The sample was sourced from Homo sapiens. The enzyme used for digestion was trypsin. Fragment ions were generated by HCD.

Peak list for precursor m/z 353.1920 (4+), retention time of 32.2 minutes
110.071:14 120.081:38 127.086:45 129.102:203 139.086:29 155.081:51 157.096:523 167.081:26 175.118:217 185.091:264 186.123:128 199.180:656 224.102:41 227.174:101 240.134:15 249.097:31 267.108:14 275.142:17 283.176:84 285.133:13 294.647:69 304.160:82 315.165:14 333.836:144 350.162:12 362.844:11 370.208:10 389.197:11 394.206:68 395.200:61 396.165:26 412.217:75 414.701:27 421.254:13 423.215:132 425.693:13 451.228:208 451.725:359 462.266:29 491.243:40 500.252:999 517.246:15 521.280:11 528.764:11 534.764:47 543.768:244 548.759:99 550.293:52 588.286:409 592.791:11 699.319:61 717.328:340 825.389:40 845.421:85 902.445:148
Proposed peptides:
1. IIPSPGKEHFER - confident
Modifications: none
Elemental formula: C64H100N18O18
Monoisotopic mass: 1408.7463 Da
Matched intensity: 89%
Taxon: Homo sapiens
Stretches of unproven order: none
Ion assignments:
500.252 y8^2+
199.180 a2
157.096 internal PS-28
588.286 y4
451.725 y7^2+
717.328 y5
185.091 internal PS
543.768 y9^2+
175.118 y1
451.228 y3
902.445 y7
333.836 y8^3+
423.215 y6^2+
186.123 internal GK
227.174 b2
845.421 y6
283.176 internal PGK
304.160 y2
412.217 internal PGKE
294.647 y4^2+
699.319 y5-18
395.200 y10^3+
155.081 internal PG
534.764 y9-18^2+
127.086 internal PG-28
491.243 y8-18^2+
120.081 imm. F
249.097 internal EH-18
414.701 y6-17^2+
167.081 internal PS-18
315.165 internal GKE
267.108 internal EH
110.071 imm. H
285.133 internal HF
350.162 y5-18^2+
362.844 y9^3+
370.208 internal SPGK